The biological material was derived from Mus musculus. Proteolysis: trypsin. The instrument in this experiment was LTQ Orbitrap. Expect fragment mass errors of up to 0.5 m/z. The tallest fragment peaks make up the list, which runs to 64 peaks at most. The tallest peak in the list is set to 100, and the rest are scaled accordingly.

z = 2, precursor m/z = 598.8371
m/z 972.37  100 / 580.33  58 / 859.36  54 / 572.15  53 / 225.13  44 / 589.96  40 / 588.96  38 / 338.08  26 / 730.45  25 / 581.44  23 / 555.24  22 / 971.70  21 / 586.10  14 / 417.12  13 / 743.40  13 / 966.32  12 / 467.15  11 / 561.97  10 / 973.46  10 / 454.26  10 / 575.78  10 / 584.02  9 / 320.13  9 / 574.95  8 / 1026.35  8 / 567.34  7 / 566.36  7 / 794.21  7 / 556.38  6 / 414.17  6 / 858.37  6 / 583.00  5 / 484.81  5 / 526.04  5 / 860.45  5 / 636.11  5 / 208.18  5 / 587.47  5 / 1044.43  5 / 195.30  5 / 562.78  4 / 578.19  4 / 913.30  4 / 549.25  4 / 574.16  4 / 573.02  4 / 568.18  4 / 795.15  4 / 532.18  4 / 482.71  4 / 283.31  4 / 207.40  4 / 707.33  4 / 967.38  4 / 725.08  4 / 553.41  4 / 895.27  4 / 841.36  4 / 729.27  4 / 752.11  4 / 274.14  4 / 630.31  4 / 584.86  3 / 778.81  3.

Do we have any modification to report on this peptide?
Yes. To be listed: a heavy SILAC label on K10.

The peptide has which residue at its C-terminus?
Lysine, written K.

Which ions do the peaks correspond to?
- y4, 454.26
- y5 +L, 567.34
- y6 +Y, 730.45
- y7 +E, 859.36
- y8 +L, 972.37
- y9^2+ +H, 555.24
- b2 +SH, 225.13
- b3 +L, 338.08
- b4 +E, 467.15
- b5 +Y, 630.31
- b6 +L, 743.40
- b9 +STL, 1044.43
- y5-H2O, 549.25
- y7-H2O, 841.36
- b3-H2O, 320.13
- b8-H2O, 913.30
- b9-H2O, 1026.35
- p-H2O^2+, 589.96
- y7 isotope, 860.45
- y8 isotope, 973.46

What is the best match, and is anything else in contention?
SHLEYLSTLK[Label:13C(6)]
Estimated confidence: very strong, 99%

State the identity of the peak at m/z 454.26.
Identity of m/z 454.26: y4 - the last 4 residues (STLK), charge 1+.

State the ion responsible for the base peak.
m/z 972.37 is assigned as y8, that is, the last 8 residues (LEYLSTLK), charge 1+.

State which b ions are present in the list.
b2, b3, b4, b5, b6 and b9.

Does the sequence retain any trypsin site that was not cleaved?
None were missed.